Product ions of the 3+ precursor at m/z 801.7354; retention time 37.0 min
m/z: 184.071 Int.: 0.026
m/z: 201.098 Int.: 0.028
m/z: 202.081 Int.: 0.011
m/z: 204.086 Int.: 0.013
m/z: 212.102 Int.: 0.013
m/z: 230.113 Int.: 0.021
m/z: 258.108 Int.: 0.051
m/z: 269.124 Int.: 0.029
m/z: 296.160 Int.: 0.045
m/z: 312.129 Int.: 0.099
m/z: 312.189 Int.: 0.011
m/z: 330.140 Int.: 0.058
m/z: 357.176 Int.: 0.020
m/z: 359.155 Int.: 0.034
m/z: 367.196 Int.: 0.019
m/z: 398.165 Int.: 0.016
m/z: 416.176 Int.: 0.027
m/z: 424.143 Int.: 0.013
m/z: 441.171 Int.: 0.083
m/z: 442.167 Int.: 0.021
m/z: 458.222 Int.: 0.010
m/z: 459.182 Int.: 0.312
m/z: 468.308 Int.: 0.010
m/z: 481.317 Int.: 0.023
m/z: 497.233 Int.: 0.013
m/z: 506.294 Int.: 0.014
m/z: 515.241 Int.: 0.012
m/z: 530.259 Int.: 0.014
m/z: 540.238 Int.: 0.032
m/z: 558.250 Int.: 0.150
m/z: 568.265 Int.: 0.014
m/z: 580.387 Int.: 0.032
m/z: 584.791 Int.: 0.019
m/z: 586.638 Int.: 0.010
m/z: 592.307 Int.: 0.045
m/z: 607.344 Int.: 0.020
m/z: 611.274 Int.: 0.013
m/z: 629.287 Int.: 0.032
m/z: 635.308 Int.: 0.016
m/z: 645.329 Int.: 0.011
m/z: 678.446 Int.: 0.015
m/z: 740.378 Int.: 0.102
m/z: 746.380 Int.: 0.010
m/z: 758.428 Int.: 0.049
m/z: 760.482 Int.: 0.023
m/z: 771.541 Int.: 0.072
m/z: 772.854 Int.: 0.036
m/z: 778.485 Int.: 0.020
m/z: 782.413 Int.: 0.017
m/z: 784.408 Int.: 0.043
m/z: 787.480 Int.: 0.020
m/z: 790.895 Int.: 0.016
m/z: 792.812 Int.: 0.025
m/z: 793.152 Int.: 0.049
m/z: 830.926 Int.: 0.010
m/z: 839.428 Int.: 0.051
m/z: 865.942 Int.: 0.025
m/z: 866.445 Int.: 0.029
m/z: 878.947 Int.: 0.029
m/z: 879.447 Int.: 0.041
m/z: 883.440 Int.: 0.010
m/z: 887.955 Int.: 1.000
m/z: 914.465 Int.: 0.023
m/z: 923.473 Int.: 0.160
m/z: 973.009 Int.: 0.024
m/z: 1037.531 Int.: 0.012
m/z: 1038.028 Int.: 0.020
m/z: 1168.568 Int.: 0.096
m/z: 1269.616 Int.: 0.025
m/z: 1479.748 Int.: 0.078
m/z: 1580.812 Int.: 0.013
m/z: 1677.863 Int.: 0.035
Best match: (carb)-GTQEVAPPTPLTPTSHTANTSPR 99%
Modified residues: carbamylation on the N-terminus; Precursor error: +0.7 ppm; Source protein: Casein kinase I isoform delta (CSNK1D, P48730); Position in protein: 336-358; Neutral mass: 2402.184 Da; Stretches of unproven order: G1-T2, P10-L11, P13-S15, A18-R23
Ion assignments:
ion	m/z
b2-H2O	184.071
b2	202.081
internal-TQ-H2O	212.102
internal-TQ	230.113
internal-QE	258.108
internal-PPT	296.160
b3-H2O	312.129
internal-TPL	312.189
b3	330.140
internal-QEV	357.176
internal-TQE	359.155
internal-APPT	367.196
b4-H2O	441.171
internal-TQEV	458.222
b4	459.182
internal-PPTPL	506.294
a5	530.259
b5-H2O	540.238
b5	558.250
y11²⁺	584.791
internal-PPTPLT	607.344
b6-H2O	611.274
b6	629.287
y12²⁺	635.308
y6	645.329
y14²⁺	740.378
y7	746.380
y15²⁺	790.895
y16²⁺	839.428
y17-H2O²⁺	878.947
y17-NH3²⁺	879.447
y8	883.440
y17²⁺	887.955
y18-H2O²⁺	914.465
y18²⁺	923.473
y19²⁺	973.009
y20²⁺	1037.531
y20²⁺ isotope	1038.028
y11	1168.568
y12	1269.616
y14	1479.748
y16	1677.863

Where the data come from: The sample is from Homo sapiens. The sample: strain: BT-474; material: cultured breast cancer cells; extract: full proteome, hydrophilic strong anion exchange fractionation; fraction: 3. The proteins underwent trypsin digestion. The fragments were produced by HCD.